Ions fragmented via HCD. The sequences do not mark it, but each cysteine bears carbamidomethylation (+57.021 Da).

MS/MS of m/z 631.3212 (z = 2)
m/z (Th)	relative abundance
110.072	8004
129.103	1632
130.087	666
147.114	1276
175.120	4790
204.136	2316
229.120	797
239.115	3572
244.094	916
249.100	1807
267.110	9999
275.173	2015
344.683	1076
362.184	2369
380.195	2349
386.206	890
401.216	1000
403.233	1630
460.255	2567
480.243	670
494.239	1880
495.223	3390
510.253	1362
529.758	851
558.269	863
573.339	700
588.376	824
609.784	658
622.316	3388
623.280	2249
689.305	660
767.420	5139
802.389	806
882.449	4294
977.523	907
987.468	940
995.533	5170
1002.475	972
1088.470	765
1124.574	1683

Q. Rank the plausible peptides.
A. HEIN[Deamidated]HGIGQAGK (0.99)

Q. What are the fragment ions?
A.
110.072  imm H
129.103  y1-H2O
130.087  y1-NH3
147.114  y1
204.136  y2
229.120  int. IN[Deamidated]
239.115  a2
249.100  b2-H2O
267.110  b2
275.173  y3
362.184  b3-H2O
380.195  b3
386.206  y4-NH3
403.233  y4
460.255  y5
494.239  b9(2+)
495.223  b4
529.758  b10(2+)
558.269  b11(2+)
573.339  y6
622.316  parent-H2O(2+)
689.305  b6
767.420  y8
802.389  b7
882.449  y9
987.468  b9
995.533  y10
1124.574  y11

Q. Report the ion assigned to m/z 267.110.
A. What appears at m/z 267.110 is b2, namely the first 2 residues (HE), charge 1+.